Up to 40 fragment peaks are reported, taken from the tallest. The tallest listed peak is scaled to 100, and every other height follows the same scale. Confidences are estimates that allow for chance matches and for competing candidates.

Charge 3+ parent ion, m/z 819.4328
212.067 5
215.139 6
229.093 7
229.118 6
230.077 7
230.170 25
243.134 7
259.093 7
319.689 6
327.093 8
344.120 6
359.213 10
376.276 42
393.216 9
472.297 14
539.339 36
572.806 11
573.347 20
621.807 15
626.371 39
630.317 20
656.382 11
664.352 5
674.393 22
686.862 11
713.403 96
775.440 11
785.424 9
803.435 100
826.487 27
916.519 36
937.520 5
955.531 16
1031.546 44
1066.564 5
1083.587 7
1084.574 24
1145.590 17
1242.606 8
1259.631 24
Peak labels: 215.14 int LT; 229.09 int NN; 229.12 int ID; 230.08 int DN; 230.17 intact tag; 243.13 int EI; 259.09 int EQ[Deamidated]; 344.12 int DNN; 359.21 b1; 376.28 y1; 472.30 b2; 539.34 y2; 573.35 b3; 626.37 y3; 656.38 b4-H2O; 674.39 b4; 713.40 y4; 775.44 a5; 785.42 b5-H2O; 803.44 b5; 826.49 y5; 916.52 b6; 937.52 y6-H2O; 955.53 y6; 1031.55 b7; 1066.56 y7-H2O; 1084.57 y7; 1145.59 b8; 1242.61 b9-NH3; 1259.63 b9
Plausible peptides: {"[TMT6plex]-ELTTEIDNNIEQ[Deamidated]ISSYK[TMT6plex]": 0.99}
Bonds covered: 16 of 16 | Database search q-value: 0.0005 | Protein's organism: Homo sapiens

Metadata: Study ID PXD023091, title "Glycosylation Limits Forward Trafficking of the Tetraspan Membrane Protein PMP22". The sample originates from Homo sapiens. Experimental condition: strain: HEK293; material: cell lysate; treatment: anti-myc co-immunoprecipitation (PMP22 bait); extract: anti-myc immunoprecipitate; method: TMT 6-plex, MudPIT LC-MS/MS. Proteolysis: trypsin. The method of fragmentation was HCD.